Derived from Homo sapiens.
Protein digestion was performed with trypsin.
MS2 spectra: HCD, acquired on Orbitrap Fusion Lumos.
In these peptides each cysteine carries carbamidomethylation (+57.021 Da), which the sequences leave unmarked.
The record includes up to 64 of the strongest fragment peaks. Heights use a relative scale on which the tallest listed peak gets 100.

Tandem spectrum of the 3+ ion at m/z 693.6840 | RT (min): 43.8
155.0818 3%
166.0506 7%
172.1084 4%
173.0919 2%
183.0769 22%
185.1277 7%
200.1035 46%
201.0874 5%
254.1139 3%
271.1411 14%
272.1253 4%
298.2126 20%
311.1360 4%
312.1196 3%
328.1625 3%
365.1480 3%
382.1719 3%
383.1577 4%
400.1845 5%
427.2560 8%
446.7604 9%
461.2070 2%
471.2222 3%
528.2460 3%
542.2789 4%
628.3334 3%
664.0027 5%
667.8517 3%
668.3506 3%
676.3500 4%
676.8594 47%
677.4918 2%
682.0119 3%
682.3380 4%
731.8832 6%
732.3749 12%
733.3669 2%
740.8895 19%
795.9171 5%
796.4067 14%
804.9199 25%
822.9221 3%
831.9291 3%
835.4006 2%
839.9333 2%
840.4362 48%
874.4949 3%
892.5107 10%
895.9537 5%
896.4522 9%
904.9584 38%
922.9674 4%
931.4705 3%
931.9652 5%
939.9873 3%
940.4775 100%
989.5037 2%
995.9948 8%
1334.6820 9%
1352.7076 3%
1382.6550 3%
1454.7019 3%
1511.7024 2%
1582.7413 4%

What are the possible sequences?
AQAEAQQPTFDALR(+10)DELR(+10) (99%)

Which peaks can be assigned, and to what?
  940.4775 y16²⁺
  840.4362 y14²⁺
  676.8594 y11²⁺
  200.1035 b2
  904.9584 y15²⁺
  804.9199 y13²⁺
  183.0769 b2-NH3
  298.2126 y2
  740.8895 y12²⁺
  271.1411 b3
  796.4067 y13-NH3²⁺
  732.3749 y12-NH3²⁺
  892.5107 y7
  896.4522 y15-NH3²⁺
  446.7604 y7²⁺
  427.2560 y3
  995.9948 y17-NH3²⁺
  185.1277 y1
  731.8832 y12-H2O²⁺
  400.1845 b4
  895.9537 y15-H2O²⁺
  201.0874 int(AE)
  931.9652 y16-NH3²⁺
  795.9171 y13-H2O²⁺
  383.1577 b4-NH3
  172.1084 a2
  272.1253 int(AEA)
  542.2789 y4
  931.4705 y16-H2O²⁺
  471.2222 b5
  328.1625 int(AQQ)
  628.3334 y10²⁺
  254.1139 b3-NH3
  1352.7076 y11
  382.1719 b4-H2O
  668.3506 y11-NH3²⁺
  831.9291 y14-NH3²⁺
  667.8517 y11-H2O²⁺
  461.2070 int(PTFD)
  173.0919 int(AE-CO)

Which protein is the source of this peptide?
Plectin (PLEC, Q15149), residues 1274 to 1291.

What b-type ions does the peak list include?
b2, b3, b4 and b5.